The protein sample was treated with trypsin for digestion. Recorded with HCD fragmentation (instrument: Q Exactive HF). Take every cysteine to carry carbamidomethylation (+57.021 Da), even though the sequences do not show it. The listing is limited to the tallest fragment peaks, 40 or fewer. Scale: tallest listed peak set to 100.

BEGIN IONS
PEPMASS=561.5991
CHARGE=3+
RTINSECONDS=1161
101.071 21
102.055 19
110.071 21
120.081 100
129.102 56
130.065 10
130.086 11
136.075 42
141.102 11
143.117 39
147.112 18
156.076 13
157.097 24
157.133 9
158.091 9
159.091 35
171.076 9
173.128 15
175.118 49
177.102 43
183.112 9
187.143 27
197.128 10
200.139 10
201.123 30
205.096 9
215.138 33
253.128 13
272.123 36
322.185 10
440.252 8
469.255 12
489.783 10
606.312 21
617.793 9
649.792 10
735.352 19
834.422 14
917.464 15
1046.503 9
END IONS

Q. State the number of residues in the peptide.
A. 14 residues.

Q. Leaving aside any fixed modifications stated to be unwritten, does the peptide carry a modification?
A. Yes, it bears oxidation on M8.

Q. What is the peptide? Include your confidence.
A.
- VGDLSTEM[Oxidation]VEHFFR	99%

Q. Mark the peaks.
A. 120.08 = immonium F, 129.10 = a2, 175.12 = y1, 272.12 = b3, 201.12 = int LS, 157.10 = b2, 606.31 = y4, 110.07 = immonium H, 735.35 = y5, 102.06 = immonium E, 917.46 = y7-CH4SO, 173.13 = int LS-CO, 834.42 = y6, 469.26 = y3, 322.19 = y2, 649.79 = y10^2+, 1046.50 = y8-CH4SO, 617.79 = y10-CH4SO^2+, 183.11 = int LS-H2O, 158.09 = y1-NH3

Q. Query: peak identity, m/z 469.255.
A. Ion y3 is the peak at m/z 469.255: the last 3 residues (FFR), charge 1+.

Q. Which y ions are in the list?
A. y1, y2, y3, y4, y5, y6 and y10.

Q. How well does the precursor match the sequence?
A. Compared with the calculated m/z (561.5996), the error amounts to -0.9 ppm.